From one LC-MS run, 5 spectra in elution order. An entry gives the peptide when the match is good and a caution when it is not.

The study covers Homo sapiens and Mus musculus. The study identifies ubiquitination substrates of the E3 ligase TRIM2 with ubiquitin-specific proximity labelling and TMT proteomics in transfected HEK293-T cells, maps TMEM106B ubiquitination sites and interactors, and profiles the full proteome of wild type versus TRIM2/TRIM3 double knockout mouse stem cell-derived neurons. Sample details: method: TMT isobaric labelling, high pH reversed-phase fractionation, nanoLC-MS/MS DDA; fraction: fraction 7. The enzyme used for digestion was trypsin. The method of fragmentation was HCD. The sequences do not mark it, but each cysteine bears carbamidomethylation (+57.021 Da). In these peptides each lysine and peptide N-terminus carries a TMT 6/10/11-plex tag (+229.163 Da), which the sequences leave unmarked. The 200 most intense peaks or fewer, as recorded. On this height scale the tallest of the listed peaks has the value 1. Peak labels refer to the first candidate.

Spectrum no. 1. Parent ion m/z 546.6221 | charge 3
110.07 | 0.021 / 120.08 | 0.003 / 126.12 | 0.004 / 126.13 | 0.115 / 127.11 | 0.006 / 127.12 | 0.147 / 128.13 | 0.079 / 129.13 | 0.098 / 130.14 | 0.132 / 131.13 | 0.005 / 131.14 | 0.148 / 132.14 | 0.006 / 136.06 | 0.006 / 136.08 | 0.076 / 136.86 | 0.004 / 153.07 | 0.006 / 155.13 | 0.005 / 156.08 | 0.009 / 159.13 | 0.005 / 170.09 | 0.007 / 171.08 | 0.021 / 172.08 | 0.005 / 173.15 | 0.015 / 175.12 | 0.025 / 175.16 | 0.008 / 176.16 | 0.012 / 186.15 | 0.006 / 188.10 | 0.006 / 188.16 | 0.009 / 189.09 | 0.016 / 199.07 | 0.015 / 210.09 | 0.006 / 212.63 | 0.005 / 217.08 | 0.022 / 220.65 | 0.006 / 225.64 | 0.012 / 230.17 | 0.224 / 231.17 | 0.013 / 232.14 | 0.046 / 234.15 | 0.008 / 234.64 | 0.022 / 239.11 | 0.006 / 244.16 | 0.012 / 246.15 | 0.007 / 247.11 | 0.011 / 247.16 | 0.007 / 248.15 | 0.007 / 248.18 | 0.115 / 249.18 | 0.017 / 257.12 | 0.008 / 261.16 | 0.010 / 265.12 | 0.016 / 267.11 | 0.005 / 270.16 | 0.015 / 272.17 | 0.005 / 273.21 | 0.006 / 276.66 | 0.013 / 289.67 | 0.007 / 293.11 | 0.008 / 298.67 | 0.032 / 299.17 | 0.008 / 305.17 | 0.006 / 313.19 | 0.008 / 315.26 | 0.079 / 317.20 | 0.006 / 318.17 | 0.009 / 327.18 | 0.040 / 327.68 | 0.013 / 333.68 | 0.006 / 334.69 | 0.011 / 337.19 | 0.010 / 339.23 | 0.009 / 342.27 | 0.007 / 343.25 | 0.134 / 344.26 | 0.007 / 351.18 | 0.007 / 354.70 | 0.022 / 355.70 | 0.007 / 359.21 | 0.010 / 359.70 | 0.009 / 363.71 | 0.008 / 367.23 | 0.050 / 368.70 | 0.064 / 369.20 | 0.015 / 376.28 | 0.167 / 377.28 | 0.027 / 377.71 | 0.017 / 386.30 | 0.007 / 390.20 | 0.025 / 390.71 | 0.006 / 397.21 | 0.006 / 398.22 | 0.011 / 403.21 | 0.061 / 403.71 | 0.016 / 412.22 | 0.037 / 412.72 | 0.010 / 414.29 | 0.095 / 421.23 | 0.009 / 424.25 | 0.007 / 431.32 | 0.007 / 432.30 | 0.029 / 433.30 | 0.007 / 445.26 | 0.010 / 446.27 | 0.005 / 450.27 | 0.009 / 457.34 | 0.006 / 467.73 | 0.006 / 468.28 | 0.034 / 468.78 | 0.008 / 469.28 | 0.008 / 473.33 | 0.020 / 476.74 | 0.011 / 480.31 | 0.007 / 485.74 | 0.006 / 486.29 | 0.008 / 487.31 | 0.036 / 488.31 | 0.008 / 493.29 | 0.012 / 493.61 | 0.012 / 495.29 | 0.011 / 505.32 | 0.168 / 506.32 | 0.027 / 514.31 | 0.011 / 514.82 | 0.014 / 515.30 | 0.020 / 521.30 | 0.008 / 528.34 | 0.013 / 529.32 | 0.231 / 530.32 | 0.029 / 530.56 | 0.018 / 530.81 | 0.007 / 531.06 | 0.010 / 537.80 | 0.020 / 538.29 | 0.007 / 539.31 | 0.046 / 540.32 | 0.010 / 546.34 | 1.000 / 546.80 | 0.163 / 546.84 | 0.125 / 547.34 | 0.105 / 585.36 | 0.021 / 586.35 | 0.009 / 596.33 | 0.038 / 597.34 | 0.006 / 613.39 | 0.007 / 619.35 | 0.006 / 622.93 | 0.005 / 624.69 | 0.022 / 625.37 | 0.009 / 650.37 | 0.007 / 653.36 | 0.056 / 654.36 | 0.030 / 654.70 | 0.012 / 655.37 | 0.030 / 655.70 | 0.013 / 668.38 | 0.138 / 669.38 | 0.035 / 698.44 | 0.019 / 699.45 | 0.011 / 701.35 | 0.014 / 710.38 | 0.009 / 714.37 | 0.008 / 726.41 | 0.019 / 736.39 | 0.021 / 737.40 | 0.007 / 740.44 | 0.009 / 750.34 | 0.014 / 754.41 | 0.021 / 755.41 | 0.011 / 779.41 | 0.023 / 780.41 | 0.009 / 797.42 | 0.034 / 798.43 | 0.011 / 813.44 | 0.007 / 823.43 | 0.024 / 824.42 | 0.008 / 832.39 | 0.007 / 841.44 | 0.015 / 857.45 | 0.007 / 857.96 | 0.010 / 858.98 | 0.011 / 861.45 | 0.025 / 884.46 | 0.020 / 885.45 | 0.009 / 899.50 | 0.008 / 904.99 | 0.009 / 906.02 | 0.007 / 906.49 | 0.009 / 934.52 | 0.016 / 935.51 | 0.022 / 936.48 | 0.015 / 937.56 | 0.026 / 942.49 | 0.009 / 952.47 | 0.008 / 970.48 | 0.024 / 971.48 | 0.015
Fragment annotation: y1+ (376.28); y2+ (505.32); y3+ (668.38); y3++ (334.69); y4+ (797.42); y5+ (884.46); b1+ (367.23); b2+ (468.28); b2++ (234.64); b3+ (539.31); b3++ (270.16); b4+ (596.33); b4++ (298.67); b5+ (653.36); b5++ (327.18); b6+ (754.41); b6++ (377.71); b7+ (841.44); b7++ (421.23); b8+ (970.48); b8++ (485.74); y2-H2O+ (487.31); y2-H2O++ (244.16); y3-H2O+ (650.37); y4-H2O+ (779.41); b2-H2O+ (450.27); b2-H2O++ (225.64); b3-H2O+ (521.30); b3-H2O++ (261.16); b4-H2O++ (289.67); b5-H2O++ (318.17); b6-H2O+ (736.39); b6-H2O++ (368.70); b7-H2O+ (823.43); b7-H2O++ (412.22); b8-H2O+ (952.47); b8-H2O++ (476.74); a1+ (339.23); a6+ (726.41); a8+ (942.49); internal TS-H2O (171.08); internal TS (189.09); internal SE-H2O (199.07); internal SE (217.08); internal EY-CO (265.12); internal EY (293.11); immonium H (110.07); immonium Y (136.08); cleaved tag (230.17); reporter ion (126.12); reporter ion (126.13); reporter ion (127.12); reporter ion (128.13); reporter ion (129.13); reporter ion (130.14); reporter ion (131.14); reporter ion iso1 (132.14); internal TS-H2O iso1 (172.08); cleaved tag iso1 (231.17); b4++ iso1 (299.17); b5++ iso1 (327.68); b6-H2O++ iso1 (369.20); y1+ iso1 (377.28); b7-H2O++ iso1 (412.72); b2+ iso1 (469.28); y2-H2O+ iso1 (488.31); y2+ iso1 (506.32); b3+ iso1 (540.32); b4+ iso1 (597.34); b5+ iso1 (654.36); y3+ iso1 (669.38); b6-H2O+ iso1 (737.40); b6+ iso1 (755.41); y4-H2O+ iso1 (780.41); b7-H2O+ iso1 (824.42); b8+ iso1 (971.48)
Proposed sequence: HTAGGTSEYEK (99%)

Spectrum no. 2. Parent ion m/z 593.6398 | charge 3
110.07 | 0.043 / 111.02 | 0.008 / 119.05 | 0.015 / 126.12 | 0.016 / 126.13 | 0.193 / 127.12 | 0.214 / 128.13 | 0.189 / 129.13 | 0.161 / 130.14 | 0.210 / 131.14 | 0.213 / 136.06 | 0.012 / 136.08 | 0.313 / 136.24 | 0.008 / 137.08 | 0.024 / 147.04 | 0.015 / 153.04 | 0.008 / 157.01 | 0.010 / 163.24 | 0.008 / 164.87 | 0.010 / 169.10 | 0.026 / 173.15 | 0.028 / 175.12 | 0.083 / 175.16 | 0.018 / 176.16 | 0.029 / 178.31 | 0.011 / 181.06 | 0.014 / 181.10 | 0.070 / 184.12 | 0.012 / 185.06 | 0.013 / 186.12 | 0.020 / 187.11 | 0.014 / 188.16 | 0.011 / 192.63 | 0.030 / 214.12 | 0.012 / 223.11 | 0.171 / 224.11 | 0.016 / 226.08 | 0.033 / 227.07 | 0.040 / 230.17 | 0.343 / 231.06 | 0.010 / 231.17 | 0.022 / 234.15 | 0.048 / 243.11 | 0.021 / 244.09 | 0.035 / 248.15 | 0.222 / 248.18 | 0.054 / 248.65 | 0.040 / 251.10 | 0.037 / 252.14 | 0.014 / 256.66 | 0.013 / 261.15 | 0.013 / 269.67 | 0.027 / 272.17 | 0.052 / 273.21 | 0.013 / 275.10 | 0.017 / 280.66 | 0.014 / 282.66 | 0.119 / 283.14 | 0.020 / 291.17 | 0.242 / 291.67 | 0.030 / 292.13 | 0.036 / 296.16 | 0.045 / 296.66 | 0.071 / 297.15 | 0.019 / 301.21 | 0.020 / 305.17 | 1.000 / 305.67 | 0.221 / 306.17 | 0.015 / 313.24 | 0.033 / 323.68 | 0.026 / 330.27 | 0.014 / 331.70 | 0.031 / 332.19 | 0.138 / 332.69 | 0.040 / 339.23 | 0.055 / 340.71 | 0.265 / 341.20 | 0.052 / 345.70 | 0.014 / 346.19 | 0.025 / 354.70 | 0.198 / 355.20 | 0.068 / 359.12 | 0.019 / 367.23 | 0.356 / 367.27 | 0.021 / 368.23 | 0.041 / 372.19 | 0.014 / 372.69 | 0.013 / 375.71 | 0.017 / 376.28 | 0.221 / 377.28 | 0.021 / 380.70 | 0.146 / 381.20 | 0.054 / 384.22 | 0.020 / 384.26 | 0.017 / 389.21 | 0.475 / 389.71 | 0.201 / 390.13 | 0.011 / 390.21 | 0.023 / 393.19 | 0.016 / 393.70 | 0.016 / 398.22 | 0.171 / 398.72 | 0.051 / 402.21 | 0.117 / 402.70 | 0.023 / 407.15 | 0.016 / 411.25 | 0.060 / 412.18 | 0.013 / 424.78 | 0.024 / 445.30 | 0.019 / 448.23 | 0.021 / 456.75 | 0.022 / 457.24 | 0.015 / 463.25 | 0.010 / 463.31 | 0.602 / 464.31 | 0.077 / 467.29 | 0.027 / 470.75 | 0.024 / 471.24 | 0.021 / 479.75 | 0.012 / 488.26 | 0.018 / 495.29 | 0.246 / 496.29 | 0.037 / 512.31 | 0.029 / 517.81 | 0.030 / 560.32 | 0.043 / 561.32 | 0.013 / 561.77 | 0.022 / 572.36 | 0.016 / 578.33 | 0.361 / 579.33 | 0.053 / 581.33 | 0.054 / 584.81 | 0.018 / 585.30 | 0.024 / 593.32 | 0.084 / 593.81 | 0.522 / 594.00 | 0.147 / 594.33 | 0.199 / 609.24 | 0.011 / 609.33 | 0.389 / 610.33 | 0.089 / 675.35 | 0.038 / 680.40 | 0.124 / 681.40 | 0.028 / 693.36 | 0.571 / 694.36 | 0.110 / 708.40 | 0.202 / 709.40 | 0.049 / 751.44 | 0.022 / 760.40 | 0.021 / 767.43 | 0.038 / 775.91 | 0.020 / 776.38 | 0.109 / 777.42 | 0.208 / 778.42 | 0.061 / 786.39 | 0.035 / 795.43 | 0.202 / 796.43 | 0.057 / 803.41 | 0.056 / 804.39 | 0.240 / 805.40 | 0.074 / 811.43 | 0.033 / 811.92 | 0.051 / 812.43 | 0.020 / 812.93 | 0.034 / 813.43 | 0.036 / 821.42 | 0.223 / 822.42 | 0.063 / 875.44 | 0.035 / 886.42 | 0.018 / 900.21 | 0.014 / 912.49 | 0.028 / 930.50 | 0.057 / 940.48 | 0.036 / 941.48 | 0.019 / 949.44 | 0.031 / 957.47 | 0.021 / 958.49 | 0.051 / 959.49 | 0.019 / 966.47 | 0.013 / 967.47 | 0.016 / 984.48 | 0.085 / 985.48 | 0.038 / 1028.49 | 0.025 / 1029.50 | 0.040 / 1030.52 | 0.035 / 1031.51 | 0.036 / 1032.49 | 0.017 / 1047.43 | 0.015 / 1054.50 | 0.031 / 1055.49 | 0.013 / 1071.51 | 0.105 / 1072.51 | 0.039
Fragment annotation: y1+ (376.28); y2+ (463.31); y3+ (578.33); y4+ (693.36); y5+ (821.42); y6+ (984.48); y7+ (1071.51); b1+ (367.23); b1++ (184.12); b2+ (495.29); b2++ (248.15); b3+ (609.33); b3++ (305.17); b4+ (708.40); b4++ (354.70); b5+ (795.43); b5++ (398.22); b6+ (958.49); b6++ (479.75); y2-H2O+ (445.30); y3-H2O++ (280.66); y4-H2O+ (675.35); y5-H2O+ (803.41); y5-NH3+ (804.39); y5-H2O++ (402.21); y5-NH3++ (402.70); y6-H2O+ (966.47); y7-NH3+ (1054.50); b3-H2O++ (296.16); b3-NH3++ (296.66); b4-H2O++ (345.70); b4-NH3++ (346.19); b5-H2O+ (777.42); b5-H2O++ (389.21); b6-H2O+ (940.48); b6-H2O++ (470.75); a1+ (339.23); a2+ (467.29); a3+ (581.33); a4+ (680.40); a5+ (767.43); a6+ (930.50); internal VS-H2O (169.10); internal NV-CO (186.12); internal VS (187.11); internal NV (214.12); internal SY-CO (223.11); internal DD (231.06); internal QN (243.11); internal QD (244.09); internal SY (251.10); internal YQ (292.13); internal QDD (359.12); immonium H (110.07); immonium Y (136.08); cleaved tag (230.17); reporter ion (126.12); reporter ion (126.13); reporter ion (127.12); reporter ion (128.13); reporter ion (129.13); reporter ion (130.14); reporter ion (131.14); immonium Y iso1 (137.08); cleaved tag iso1 (231.17); b2++ iso1 (248.65); b3++ iso1 (305.67); b4++ iso1 (355.20); b1+ iso1 (368.23); y1+ iso1 (377.28); b5++ iso1 (398.72); y2+ iso1 (464.31); b6-H2O++ iso1 (471.24); b2+ iso1 (496.29); y3+ iso1 (579.33); b3+ iso1 (610.33); a4+ iso1 (681.40); y4+ iso1 (694.36); b4+ iso1 (709.40); b5-H2O+ iso1 (778.42); b5+ iso1 (796.43); y5-NH3+ iso1 (805.40); y5+ iso1 (822.42); b6-H2O+ iso1 (941.48); b6+ iso1 (959.49); y6-H2O+ iso1 (967.47); y6+ iso1 (985.48); y7-NH3+ iso1 (1055.49); y7+ iso1 (1072.51)
Proposed sequence: HQNVSYQDDSK (99%)

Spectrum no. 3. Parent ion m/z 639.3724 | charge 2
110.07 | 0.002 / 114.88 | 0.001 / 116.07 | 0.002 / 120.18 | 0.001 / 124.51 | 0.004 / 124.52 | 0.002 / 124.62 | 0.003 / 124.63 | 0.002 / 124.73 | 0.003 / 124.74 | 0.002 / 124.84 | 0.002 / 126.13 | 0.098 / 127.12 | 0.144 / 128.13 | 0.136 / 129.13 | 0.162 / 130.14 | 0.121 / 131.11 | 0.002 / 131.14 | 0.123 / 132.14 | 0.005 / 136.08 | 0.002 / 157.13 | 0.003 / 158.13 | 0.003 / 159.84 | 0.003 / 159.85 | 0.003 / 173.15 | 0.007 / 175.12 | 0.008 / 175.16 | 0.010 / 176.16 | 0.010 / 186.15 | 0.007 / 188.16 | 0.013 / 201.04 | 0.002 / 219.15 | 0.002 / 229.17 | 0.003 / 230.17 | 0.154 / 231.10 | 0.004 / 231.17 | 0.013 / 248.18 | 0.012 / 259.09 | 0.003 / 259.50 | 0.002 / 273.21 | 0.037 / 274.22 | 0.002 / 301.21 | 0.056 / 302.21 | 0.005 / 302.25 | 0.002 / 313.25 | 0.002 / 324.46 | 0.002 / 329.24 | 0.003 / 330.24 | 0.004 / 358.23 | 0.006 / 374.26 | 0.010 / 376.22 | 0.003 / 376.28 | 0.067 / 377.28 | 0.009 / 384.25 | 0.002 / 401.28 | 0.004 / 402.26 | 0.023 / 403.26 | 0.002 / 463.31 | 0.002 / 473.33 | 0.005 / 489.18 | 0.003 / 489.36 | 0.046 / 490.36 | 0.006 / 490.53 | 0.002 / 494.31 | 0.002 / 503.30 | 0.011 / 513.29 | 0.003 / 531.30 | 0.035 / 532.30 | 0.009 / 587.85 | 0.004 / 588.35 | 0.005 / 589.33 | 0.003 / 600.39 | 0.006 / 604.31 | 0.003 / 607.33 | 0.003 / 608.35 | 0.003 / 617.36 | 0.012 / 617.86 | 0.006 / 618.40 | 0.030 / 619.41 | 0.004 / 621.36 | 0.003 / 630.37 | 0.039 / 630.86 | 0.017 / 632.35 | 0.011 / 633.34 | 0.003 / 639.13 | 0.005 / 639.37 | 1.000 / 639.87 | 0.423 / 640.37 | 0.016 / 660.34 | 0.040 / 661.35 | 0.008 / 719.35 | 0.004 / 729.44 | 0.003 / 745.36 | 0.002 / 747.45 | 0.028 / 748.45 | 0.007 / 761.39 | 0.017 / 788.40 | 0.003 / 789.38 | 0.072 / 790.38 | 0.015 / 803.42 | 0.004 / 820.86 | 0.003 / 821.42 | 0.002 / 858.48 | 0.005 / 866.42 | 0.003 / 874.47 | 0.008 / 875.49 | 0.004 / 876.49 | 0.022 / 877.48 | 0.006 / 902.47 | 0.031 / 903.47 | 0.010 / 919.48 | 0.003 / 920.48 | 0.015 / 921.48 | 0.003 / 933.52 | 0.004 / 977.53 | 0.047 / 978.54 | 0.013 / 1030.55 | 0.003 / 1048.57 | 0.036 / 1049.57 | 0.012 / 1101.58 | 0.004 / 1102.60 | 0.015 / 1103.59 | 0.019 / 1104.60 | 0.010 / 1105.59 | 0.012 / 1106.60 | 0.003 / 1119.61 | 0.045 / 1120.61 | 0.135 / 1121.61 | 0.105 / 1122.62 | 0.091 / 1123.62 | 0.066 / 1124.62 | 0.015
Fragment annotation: y1+ (376.28); y2+ (489.36); y3+ (618.40); y4+ (747.45); y5+ (876.49); y6+ (977.53); b1+ (301.21); b2+ (402.26); b3+ (531.30); b4+ (660.34); b5+ (789.38); b6+ (902.47); y3-H2O+ (600.39); y4-H2O+ (729.44); y5-H2O+ (858.48); b2-H2O+ (384.25); b3-H2O+ (513.29); a1+ (273.21); a2+ (374.26); a3+ (503.30); a4+ (632.35); a5+ (761.39); a6+ (874.47); p-H2O++ (630.37); p++ (639.37); internal TE (231.10); internal EE (259.09); internal TEEE (489.18); cleaved tag (230.17); reporter ion (126.13); reporter ion (127.12); reporter ion (128.13); reporter ion (129.13); reporter ion (130.14); reporter ion (131.14); reporter ion iso1 (132.14); cleaved tag iso1 (231.17); a1+ iso1 (274.22); b1+ iso1 (302.21); y1+ iso1 (377.28); b2+ iso1 (403.26); y2+ iso1 (490.36); b3+ iso1 (532.30); y3+ iso1 (619.41); p-H2O++ iso1 (630.86); a4+ iso1 (633.34); p++ iso1 (639.87); p++ iso2 (640.37); b4+ iso1 (661.35); y4+ iso1 (748.45); b5+ iso1 (790.38); b6+ iso1 (903.47); y6+ iso1 (978.54)
Proposed sequence: ATEEELK (75%)

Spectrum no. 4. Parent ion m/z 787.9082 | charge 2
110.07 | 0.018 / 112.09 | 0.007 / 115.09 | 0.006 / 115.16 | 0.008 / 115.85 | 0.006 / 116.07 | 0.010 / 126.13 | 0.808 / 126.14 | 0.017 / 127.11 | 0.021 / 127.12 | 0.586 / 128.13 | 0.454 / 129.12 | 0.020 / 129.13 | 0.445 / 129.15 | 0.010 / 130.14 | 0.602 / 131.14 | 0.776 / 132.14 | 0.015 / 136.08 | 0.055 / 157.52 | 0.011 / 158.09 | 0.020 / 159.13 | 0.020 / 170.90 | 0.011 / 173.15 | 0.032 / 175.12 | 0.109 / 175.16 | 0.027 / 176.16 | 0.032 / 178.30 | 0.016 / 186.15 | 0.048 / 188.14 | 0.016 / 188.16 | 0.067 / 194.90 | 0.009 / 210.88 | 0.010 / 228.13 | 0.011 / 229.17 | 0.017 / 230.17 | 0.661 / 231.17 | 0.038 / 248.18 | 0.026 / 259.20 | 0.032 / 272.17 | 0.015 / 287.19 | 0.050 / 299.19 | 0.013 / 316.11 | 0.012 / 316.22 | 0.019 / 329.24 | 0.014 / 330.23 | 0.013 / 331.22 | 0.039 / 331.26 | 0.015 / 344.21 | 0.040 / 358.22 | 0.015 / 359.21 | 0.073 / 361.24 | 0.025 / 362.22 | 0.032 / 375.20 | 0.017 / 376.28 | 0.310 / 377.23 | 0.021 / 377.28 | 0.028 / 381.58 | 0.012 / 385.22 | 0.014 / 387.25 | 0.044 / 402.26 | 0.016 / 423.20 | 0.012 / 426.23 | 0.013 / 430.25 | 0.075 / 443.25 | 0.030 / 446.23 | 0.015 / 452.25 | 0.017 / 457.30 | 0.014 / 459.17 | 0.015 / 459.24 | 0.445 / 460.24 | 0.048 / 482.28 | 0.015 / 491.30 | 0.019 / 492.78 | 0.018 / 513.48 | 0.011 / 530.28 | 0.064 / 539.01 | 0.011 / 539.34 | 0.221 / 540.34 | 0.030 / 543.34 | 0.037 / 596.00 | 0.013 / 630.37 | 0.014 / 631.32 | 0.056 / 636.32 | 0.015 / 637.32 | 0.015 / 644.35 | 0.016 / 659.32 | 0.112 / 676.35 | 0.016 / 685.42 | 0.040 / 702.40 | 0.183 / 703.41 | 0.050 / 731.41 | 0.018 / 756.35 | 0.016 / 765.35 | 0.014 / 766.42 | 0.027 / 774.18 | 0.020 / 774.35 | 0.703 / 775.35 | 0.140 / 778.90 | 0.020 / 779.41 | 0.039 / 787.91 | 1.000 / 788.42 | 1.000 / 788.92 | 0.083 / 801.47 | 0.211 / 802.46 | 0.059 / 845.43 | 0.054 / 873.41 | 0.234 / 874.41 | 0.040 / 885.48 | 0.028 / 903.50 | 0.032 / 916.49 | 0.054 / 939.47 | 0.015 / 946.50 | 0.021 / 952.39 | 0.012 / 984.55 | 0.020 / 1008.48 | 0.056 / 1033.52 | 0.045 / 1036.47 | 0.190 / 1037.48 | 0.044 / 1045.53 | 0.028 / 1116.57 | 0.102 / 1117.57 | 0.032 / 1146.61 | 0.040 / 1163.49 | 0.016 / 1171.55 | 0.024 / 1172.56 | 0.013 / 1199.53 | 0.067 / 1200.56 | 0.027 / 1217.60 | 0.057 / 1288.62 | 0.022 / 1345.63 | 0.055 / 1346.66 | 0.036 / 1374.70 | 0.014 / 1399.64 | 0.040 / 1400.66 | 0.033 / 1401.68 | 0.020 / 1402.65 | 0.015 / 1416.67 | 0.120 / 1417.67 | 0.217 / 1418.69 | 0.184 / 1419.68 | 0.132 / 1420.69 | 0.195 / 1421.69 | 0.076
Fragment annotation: y1+ (376.28); y2+ (539.34); y3+ (702.40); y4+ (801.47); y5+ (916.49); y6+ (1045.53); y7+ (1116.57); y9+ (1288.62); b1+ (287.19); b2+ (344.21); b3+ (459.24); b4+ (530.28); b5+ (659.32); b6+ (774.35); b7+ (873.41); b8+ (1036.47); b9+ (1199.53); a1+ (259.20); a2+ (316.22); a5+ (631.32); a8+ (1008.48); p-H2O++ (778.90); p++ (787.91); internal DAE (316.11); immonium Y (136.08); cleaved tag (230.17); reporter ion (126.13); reporter ion (127.12); reporter ion (128.13); reporter ion (129.13); reporter ion (130.14); reporter ion (131.14); reporter ion iso1 (132.14); cleaved tag iso1 (231.17); y1+ iso1 (377.28); b3+ iso1 (460.24); y2+ iso1 (540.34); y3+ iso1 (703.41); b6+ iso1 (775.35); b7+ iso1 (874.41); b8+ iso1 (1037.48); y7+ iso1 (1117.57)
Proposed sequence: GGDAEDVYYK (99%)
Probable second peptide in the scan: EALSTATVQAAER (2+, m/z 788.43): y1+ (175.12); y3+ (375.20); b2+ (430.25); y4+ (446.23); b3+ (543.34); b5+ (731.41); b7+ (903.50); y11+ (1146.61)

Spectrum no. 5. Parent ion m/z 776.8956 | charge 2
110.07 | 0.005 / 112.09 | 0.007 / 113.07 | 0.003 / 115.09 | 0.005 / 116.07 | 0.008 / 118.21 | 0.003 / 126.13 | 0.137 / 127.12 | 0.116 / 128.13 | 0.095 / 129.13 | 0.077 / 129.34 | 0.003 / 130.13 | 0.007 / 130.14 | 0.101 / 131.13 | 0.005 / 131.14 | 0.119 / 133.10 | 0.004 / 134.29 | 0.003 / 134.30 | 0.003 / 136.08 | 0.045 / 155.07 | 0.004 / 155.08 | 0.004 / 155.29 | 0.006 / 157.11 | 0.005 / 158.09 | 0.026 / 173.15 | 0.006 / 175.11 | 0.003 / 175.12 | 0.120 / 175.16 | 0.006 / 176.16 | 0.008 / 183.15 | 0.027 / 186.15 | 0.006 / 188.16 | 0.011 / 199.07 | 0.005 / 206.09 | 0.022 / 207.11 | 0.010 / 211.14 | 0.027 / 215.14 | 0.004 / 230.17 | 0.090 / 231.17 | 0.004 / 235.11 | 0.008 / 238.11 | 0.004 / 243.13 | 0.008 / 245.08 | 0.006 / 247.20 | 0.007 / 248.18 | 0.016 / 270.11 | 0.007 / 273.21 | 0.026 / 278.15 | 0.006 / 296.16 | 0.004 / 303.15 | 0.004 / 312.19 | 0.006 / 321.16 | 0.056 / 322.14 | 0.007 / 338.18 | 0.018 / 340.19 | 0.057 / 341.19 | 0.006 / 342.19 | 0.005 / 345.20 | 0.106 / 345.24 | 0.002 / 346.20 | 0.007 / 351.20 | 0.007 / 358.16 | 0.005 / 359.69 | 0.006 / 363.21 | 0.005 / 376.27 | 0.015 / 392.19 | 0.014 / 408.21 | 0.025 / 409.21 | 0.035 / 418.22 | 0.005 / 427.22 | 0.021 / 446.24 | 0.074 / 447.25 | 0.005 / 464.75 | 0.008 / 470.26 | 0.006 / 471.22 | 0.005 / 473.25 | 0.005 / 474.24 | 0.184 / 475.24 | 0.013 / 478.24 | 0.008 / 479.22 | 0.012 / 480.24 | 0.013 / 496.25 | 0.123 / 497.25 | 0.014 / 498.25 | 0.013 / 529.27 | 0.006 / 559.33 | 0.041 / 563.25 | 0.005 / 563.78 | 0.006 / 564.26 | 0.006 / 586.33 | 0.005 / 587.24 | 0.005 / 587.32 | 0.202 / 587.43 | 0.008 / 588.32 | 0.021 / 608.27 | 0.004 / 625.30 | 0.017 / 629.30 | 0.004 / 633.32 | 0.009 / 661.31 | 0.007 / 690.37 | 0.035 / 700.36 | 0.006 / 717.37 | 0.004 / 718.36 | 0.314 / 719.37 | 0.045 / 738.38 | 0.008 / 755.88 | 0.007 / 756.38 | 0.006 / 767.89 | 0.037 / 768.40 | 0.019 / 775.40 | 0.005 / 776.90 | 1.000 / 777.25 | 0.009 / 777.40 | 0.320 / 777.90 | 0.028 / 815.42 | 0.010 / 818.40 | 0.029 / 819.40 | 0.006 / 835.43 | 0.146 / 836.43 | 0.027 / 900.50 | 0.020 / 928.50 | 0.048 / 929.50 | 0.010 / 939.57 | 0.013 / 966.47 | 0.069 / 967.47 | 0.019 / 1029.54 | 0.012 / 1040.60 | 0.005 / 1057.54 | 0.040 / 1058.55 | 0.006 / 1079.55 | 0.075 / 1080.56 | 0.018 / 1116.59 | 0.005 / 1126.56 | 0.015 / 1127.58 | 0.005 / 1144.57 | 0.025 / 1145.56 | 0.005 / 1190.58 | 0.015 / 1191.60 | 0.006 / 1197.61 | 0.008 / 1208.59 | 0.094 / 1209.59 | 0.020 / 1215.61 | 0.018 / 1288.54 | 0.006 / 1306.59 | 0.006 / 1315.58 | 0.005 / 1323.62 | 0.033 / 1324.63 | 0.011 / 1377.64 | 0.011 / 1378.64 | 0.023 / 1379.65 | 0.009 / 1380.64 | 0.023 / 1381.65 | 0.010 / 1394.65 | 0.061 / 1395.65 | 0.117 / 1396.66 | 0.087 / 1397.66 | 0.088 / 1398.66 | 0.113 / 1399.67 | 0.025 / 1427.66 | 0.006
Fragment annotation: y1+ (175.12); y2+ (338.18); y4+ (496.25); y5+ (625.30); y6+ (738.38); y7+ (835.43); y7++ (418.22); y8+ (966.47); y9+ (1079.55); y10+ (1208.59); b1+ (345.20); b2+ (474.24); b3+ (587.32); b4+ (718.36); b5+ (815.42); b6+ (928.50); b7+ (1057.54); b8+ (1144.57); b9+ (1215.61); y1-H2O+ (157.11); y1-NH3+ (158.09); y2-NH3+ (321.16); y3-NH3+ (392.19); y4-H2O+ (478.24); y4-NH3+ (479.22); y5-NH3+ (608.27); y7-NH3+ (818.40); y10-H2O+ (1190.58); b8-H2O+ (1126.56); b9-H2O+ (1197.61); a2+ (446.24); a3+ (559.33); a4+ (690.37); a6+ (900.50); p-H2O++ (767.89); p++ (776.90); internal PL-CO (183.15); internal AY-CO (207.11); internal PL (211.14); internal EL-CO (215.14); internal AY (235.11); internal EL (243.13); internal SAY (322.14); internal PLE (340.19); internal LMP (342.19); internal PLES (427.22); internal ELMP (471.22); internal PLESA (498.25); immonium R-NH3 (112.09); immonium Y (136.08); cleaved tag (230.17); reporter ion (126.13); reporter ion (127.12); reporter ion (128.13); reporter ion (129.13); reporter ion (130.13); reporter ion (130.14); reporter ion (131.14); cleaved tag iso1 (231.17); internal PLE iso1 (341.19); b1+ iso1 (346.20); a2+ iso1 (447.25); b2+ iso1 (475.24); y4+ iso1 (497.25); b3+ iso1 (588.32); b4+ iso1 (719.37); p-H2O++ iso1 (768.40); p++ iso1 (777.40); p++ iso2 (777.90); y7-NH3+ iso1 (819.40); y7+ iso1 (836.43); b6+ iso1 (929.50); y8+ iso1 (967.47); b7+ iso1 (1058.55); y9+ iso1 (1080.56); y10+ iso1 (1209.59)
Proposed sequence: DELMPLESAYR (99%)